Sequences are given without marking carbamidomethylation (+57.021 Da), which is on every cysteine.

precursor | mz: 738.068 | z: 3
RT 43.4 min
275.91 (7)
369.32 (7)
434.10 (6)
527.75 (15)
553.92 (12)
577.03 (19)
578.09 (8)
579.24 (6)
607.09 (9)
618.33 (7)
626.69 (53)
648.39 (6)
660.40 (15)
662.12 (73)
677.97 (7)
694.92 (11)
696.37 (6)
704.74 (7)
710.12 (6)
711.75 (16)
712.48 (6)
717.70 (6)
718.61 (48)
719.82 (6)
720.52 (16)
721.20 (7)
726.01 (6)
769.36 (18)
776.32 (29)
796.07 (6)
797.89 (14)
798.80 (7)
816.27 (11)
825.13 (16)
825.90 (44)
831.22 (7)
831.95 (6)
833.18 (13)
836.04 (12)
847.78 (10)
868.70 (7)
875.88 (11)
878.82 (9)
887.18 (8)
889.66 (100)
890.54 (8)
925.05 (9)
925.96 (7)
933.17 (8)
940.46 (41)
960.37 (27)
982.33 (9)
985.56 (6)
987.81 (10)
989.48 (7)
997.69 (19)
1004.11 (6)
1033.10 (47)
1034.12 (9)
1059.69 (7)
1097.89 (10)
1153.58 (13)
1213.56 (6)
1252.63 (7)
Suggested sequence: RIQEVEGIEVVAINDLTDAK
Confidence: confident, 99%
PTMs: none; Explained intensity: 45%; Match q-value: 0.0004; From protein: Glyceraldehyde-3-phosphate dehydrogenase (C8U37_105161, A0A2T5IN64); Protein's organism: Trichococcus patagoniensis; Neutral mass: 2211.182 Da
Ion assignments: y4+ at 434.10, y6+ at 662.12, y7+ at 776.32, y9+ at 960.37, y10+ at 1059.69, b9++ at 527.75, b10+ at 1153.58, b11+ at 1252.63, b11++ at 626.69, b13++ at 718.61, b17++ at 940.46, y14-H2O++ at 720.52, y8+ or b16++ at 889.66

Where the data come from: The sample analysed here came from Trichococcus patagoniensis. Sample details: strain: DSM 18806T; material: cells; treatment: growth at 30 °C; extract: French press lysate, in-gel tryptic digest; fraction: gel slice b. Enzyme: trypsin. Run on LTQ Orbitrap, fragmented with CID. Low-resolution MS/MS; allow 0.5 m/z on fragment masses.